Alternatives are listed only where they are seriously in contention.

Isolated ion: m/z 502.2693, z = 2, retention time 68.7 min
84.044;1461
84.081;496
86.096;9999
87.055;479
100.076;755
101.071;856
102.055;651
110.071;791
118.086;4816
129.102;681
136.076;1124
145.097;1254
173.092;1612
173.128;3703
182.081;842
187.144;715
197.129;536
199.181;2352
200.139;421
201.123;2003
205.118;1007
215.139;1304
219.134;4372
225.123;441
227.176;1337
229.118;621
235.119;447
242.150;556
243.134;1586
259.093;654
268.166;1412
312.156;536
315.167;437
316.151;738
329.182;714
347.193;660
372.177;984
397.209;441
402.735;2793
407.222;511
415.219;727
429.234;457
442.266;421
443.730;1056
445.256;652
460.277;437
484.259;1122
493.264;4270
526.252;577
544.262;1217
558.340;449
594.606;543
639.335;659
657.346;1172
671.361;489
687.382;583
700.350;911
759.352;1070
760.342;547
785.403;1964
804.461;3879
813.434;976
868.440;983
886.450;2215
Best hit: ATLEELQTV (confident, 99%)
Elemental formula: C43H74N10O17; Backbone bonds with an ion: 6 of 8; Protein match: Histone deacetylase 4 (HDAC4, P56524); Residues: 706-714; Species: Homo sapiens; Observed mass: 1002.524 Da; Order not fixed by the main ion series: A1-T2, L3-E4
Assignments: [(84.044, "immonium E-18"), (86.096, "immonium L/I"), (100.076, "y1-18"), (101.071, "immonium Q"), (102.055, "immonium E"), (118.086, "y1"), (145.097, "a2"), (173.092, "b2"), (187.144, "internal-TL-28"), (197.129, "internal-TL-18"), (201.123, "y2-18"), (215.139, "internal-TL"), (219.134, "y2"), (225.123, "internal-LE-18"), (242.150, "internal-LQ"), (243.134, "internal-LE"), (259.093, "internal-EE"), (268.166, "b3-18"), (329.182, "y3-18"), (347.193, "y3"), (372.177, "internal-LEE"), (397.209, "b4-18"), (415.219, "b4"), (442.266, "y4-18"), (460.277, "y4"), (493.264, "p-18(2+)"), (526.252, "b5-18"), (544.262, "b5"), (639.335, "b6-18"), (657.346, "b6"), (700.350, "y6-18"), (785.403, "b7"), (813.434, "y7-18"), (868.440, "b8-18"), (886.450, "b8")]

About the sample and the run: Sample source (organism): Homo sapiens. Digestion protocol: none (no protease). Spectra were recorded on Orbitrap Fusion using HCD fragmentation.